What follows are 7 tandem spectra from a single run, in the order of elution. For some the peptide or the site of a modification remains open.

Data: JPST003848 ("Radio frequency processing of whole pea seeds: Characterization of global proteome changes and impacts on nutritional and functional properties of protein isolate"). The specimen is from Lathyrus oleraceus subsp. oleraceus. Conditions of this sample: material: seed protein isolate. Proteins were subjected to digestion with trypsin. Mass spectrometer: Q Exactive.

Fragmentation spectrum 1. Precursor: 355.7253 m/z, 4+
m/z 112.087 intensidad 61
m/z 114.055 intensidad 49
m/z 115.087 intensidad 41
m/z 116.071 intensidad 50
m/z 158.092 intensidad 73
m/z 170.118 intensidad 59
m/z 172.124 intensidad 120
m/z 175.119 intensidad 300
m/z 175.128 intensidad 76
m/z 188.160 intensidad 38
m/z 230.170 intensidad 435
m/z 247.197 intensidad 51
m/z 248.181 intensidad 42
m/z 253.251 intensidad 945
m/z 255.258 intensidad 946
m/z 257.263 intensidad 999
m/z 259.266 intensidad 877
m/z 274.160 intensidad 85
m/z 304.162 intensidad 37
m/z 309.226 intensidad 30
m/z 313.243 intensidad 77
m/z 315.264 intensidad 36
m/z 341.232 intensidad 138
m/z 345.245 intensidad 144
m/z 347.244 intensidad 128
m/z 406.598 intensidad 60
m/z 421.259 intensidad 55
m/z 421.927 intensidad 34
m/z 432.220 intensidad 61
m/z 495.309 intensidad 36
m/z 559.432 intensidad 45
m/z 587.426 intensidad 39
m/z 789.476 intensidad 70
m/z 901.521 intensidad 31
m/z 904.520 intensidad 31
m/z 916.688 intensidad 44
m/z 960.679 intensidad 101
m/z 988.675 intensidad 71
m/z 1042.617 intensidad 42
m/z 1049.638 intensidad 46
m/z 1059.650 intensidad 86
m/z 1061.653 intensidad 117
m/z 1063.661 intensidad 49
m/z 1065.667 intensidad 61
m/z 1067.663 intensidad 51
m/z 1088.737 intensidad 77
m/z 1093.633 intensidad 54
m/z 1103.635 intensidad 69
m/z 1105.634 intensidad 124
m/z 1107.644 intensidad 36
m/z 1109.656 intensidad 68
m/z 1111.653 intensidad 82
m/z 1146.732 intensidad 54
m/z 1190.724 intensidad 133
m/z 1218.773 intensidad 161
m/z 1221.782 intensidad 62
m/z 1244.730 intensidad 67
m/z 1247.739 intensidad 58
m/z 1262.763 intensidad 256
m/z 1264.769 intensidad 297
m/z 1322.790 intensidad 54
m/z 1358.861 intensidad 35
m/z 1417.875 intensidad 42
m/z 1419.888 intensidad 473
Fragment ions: no assignments
Best hit: no peptide assigned

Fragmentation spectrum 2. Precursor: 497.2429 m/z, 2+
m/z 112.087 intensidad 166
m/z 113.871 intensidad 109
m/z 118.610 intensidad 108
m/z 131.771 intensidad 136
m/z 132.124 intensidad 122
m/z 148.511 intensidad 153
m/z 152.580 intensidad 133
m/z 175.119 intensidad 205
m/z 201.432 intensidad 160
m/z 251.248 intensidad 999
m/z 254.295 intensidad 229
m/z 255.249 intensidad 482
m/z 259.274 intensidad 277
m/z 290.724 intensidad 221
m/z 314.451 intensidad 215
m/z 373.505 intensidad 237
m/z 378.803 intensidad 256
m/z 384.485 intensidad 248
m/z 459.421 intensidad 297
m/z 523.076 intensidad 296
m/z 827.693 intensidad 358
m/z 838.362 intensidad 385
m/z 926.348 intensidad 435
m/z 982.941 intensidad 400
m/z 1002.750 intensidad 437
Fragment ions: no assignments
Best hit: unassigned

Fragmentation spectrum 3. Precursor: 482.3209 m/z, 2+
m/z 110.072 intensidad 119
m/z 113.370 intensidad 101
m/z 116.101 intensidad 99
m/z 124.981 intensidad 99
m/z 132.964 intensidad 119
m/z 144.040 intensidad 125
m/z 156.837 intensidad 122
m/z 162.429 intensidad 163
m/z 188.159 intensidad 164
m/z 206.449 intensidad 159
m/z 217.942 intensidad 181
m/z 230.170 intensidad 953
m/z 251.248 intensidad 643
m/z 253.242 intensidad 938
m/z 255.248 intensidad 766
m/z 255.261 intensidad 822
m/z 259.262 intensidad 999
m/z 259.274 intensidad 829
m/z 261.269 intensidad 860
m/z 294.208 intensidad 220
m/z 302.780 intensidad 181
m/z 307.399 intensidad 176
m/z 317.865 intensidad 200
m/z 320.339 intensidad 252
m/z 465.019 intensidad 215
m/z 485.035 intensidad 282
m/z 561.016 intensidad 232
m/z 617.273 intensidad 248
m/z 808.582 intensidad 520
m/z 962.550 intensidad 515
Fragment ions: no assignments
Best hit: unidentified

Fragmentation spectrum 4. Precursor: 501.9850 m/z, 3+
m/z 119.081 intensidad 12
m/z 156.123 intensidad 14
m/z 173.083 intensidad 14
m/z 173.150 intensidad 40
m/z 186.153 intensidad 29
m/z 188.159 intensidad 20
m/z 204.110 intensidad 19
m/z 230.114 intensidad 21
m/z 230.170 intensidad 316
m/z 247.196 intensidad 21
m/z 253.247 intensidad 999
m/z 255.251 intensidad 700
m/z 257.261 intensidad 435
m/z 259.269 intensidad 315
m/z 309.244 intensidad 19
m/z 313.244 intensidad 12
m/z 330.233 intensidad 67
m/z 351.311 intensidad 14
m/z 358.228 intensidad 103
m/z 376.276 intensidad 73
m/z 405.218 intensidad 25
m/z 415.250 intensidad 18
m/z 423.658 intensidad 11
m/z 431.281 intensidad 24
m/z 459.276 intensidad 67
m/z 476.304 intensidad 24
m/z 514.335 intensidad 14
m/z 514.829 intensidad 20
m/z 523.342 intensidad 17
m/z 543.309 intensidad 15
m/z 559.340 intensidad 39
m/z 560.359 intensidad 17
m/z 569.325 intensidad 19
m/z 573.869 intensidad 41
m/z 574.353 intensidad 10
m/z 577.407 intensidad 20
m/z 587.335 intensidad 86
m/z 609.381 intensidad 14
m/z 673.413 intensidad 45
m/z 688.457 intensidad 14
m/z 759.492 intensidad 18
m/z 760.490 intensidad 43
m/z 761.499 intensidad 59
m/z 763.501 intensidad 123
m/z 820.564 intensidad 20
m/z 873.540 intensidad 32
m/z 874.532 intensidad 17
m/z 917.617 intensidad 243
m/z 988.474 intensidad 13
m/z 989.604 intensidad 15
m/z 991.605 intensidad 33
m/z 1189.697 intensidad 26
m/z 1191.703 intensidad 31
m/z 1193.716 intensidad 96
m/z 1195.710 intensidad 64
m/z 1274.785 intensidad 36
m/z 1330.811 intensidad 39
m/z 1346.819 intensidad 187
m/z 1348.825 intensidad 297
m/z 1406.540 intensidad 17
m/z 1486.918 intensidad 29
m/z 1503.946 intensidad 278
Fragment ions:
tag ion: 230.170
a1: 330.233
b1: 358.228
y1: 376.276
a2: 431.281
b2: 459.276
y5-H2O^2: 514.335
y5-NH3^2: 514.829
y5^2: 523.342
a3: 559.340
b3-H2O: 569.325
y6^2: 573.869
b3: 587.335
y3: 820.564
y4: 917.617
precursor: 1503.946
Best hit: [+229.1629]-QTQPSK[+229.1629]K[+229.1629] (85%)

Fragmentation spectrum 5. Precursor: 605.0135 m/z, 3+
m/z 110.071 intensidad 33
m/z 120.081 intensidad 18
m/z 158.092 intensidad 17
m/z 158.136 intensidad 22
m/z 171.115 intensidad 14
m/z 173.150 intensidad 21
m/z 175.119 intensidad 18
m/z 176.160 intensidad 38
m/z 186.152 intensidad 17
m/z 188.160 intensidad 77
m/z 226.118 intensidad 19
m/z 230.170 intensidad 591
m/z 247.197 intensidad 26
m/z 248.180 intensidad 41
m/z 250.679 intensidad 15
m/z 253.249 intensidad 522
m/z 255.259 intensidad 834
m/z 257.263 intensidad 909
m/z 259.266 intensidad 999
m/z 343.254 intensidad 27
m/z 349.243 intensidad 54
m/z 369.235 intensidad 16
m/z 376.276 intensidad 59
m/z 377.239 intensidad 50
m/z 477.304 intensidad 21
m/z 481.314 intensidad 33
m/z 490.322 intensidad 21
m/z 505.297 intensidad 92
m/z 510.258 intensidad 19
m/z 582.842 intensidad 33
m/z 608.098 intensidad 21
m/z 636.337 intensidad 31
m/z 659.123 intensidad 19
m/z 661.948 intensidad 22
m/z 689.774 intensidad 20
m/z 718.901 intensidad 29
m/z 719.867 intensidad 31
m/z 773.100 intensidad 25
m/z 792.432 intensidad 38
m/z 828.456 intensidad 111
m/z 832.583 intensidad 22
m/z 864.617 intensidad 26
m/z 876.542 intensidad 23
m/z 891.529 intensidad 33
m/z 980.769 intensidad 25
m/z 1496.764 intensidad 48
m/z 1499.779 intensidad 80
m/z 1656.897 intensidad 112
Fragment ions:
imm. F: 120.081
tag ion: 230.170
a1: 349.243
y1: 376.276
b1: 377.239
a2: 477.304
y5^2: 481.314
y2: 490.322
b2: 505.297
b3: 636.337
y9^2: 718.901
Best hit: [+229.1629]-FQMESK[+229.1629]GGNK[+229.1629] (90%)

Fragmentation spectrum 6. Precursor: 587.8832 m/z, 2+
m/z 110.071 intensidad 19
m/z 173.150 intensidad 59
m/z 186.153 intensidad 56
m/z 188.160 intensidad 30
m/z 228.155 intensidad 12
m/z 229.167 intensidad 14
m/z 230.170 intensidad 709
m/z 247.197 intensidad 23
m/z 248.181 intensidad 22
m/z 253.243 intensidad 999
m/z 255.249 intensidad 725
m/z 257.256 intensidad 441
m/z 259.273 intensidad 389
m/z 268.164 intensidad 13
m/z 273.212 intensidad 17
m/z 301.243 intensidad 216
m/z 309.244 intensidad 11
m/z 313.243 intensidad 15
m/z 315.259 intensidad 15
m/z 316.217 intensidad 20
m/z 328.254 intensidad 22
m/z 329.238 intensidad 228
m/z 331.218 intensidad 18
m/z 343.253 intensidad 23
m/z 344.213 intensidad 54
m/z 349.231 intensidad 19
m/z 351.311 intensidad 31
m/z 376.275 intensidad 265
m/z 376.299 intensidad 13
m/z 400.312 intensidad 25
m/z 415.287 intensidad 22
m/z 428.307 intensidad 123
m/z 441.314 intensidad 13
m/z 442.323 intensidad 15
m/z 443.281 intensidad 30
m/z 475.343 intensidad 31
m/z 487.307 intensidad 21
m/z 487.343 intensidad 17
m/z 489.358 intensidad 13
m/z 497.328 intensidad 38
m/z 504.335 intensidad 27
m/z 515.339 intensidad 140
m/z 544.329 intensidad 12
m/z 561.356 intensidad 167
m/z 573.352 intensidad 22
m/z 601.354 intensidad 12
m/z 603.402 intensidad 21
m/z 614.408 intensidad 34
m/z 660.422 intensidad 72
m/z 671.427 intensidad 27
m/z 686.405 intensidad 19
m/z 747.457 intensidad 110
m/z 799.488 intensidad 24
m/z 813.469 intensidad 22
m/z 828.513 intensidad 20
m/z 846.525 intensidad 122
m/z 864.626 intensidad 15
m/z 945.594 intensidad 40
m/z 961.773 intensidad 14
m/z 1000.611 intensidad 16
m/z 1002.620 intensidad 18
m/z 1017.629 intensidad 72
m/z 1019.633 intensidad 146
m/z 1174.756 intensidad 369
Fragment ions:
tag ion: 230.170
a1: 301.243
b1: 329.238
y1: 376.275
a2: 400.312
b2: 428.307
y2-NH3: 487.307
a3: 487.343
b3-H2O: 497.328
y2: 504.335
b3: 515.339
y3-NH3: 544.329
y3: 561.356
b4: 614.408
y4: 660.422
b5: 671.427
y5: 747.457
b6: 799.488
y6-H2O: 828.513
y6: 846.525
precursor: 1174.756
Best hit: [+229.1629]-VVSVGQK[+229.1629] (95%)

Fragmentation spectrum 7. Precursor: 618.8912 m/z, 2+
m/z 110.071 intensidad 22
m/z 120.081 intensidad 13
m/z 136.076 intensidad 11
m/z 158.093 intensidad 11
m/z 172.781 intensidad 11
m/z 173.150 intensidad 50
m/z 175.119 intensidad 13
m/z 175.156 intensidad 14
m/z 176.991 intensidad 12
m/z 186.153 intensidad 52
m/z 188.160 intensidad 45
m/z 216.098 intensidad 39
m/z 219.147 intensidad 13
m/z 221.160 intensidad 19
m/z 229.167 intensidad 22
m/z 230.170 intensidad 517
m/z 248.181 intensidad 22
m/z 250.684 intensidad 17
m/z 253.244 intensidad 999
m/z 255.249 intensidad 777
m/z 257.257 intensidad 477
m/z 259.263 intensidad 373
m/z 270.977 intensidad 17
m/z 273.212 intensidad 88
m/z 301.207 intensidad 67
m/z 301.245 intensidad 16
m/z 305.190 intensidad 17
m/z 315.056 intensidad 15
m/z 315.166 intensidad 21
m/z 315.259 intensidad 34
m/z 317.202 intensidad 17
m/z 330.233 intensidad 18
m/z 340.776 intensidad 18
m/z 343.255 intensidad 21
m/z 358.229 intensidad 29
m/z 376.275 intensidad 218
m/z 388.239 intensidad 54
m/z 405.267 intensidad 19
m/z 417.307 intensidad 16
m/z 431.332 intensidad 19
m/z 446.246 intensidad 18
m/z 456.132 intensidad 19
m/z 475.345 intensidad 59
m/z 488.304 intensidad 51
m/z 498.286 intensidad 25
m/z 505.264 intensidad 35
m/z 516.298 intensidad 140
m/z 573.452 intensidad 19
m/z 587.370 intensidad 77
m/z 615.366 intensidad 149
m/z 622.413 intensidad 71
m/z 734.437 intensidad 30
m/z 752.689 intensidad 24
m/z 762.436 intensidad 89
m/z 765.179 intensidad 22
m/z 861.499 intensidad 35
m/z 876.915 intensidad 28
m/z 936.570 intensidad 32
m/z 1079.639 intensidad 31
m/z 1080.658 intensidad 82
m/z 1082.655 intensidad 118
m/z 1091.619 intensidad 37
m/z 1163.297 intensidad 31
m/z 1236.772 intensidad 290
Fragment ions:
imm. F: 120.081
tag ion: 230.170
a1: 273.212
b1: 301.207
y1: 376.275
b2: 388.239
y2: 475.345
a3: 488.304
b3-H2O: 498.286
b3: 516.298
a4: 587.370
b4: 615.366
y3: 622.413
a5: 734.437
b5: 762.436
b6: 861.499
y6: 936.570
precursor: 1236.772
Best hit: [+229.1629]-ASQVFVK[+229.1629] (85%)